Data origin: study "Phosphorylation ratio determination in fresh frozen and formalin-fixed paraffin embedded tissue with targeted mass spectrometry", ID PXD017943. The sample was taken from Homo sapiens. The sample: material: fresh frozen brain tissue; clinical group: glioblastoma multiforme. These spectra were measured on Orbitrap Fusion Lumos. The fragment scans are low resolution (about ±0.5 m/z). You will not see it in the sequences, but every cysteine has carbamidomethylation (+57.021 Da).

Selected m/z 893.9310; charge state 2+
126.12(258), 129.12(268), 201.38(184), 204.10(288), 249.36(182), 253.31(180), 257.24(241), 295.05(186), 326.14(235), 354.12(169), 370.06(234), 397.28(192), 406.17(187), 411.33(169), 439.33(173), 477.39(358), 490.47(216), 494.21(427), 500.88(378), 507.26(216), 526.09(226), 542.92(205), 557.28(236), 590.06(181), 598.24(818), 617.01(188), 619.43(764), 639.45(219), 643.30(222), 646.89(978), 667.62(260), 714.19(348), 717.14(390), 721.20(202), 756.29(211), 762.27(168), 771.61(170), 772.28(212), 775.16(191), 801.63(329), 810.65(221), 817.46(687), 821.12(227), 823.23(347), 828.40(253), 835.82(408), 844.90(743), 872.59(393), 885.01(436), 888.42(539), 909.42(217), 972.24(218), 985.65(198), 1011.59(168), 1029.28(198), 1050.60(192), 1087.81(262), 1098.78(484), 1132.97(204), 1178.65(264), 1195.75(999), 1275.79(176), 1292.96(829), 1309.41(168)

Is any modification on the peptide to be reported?
Yes, it has phosphorylation on S5.

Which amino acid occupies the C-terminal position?
The residue is arginine (R).

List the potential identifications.
  GAQAS(+79.97)PPPIAPYPSPTR 0.98

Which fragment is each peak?
129.12 = b2, 257.24 = b3, 397.28 = b5-H3PO4, 494.21 = b6-H3PO4, 557.28 = y5, 598.24 = y11²⁺, 646.89 = y12²⁺, 717.14 = y14-H3PO4²⁺, 801.63 = b9-H3PO4, 817.46 = y7, 844.90 = precursor-H3PO4²⁺, 872.59 = b10-H3PO4, 885.01 = precursor-H2O²⁺, 888.42 = y8, 1050.60 = b11-NH3, 1098.78 = y10, 1178.65 = y11-NH3, 1195.75 = y11, 1275.79 = y12-NH3, 1292.96 = y12